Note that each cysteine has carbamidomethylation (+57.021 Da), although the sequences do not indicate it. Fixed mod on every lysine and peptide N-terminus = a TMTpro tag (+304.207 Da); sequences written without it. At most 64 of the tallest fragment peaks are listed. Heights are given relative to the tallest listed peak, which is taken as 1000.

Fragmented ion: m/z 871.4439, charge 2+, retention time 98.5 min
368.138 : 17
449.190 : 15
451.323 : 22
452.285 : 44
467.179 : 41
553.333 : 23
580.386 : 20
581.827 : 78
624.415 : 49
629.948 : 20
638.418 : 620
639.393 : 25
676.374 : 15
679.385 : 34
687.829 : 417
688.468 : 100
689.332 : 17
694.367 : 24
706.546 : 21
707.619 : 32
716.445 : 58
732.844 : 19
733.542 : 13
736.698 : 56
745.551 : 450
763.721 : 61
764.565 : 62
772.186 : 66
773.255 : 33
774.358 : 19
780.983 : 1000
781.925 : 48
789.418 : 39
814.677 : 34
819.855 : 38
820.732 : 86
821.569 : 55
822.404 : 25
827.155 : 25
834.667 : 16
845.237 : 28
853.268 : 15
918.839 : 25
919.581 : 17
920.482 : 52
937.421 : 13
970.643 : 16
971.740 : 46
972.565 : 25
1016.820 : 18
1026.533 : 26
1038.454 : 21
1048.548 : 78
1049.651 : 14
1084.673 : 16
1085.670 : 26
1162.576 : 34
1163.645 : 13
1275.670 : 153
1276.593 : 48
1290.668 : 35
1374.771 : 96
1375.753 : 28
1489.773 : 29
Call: FTYGFQNIVDAY
Confidence in the match: 0.90
PTMs: only the fixed ones
Elemental formula: C77[13C]7H117N15[15N]2O23
Matched intensity: 12%
Backbone bonds with an ion: 8 of 11
Source protein: V-type proton ATPase 116 kDa subunit a 1 (ATP6V0A1, Q93050)
Protein positions: 370-381
Species: Homo sapiens
Termini: one end was not made by the enzyme
Residues the ladder does not order: Y3-F5, A11-Y12
Matched peaks:
368.14 y3
452.29 b1
553.33 b2
822.40 y7
920.48 b5
1048.55 b6
1162.58 b7
1275.67 b8
1374.77 b9
1375.75 b9 iso1
1489.77 b10

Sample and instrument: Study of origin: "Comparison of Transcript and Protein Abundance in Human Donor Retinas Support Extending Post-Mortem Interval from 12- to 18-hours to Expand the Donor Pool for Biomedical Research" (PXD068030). Sample organism: Homo sapiens. Experimental condition: material: retina (macular punch inferior to fovea); mixed in multiplex: post-mortem interval 12 h and 18 h, 7 donors; fraction: high pH fraction 29% acetonitrile. Cleavage enzyme: trypsin. Spectra from Orbitrap Eclipse, fragmentation method CID.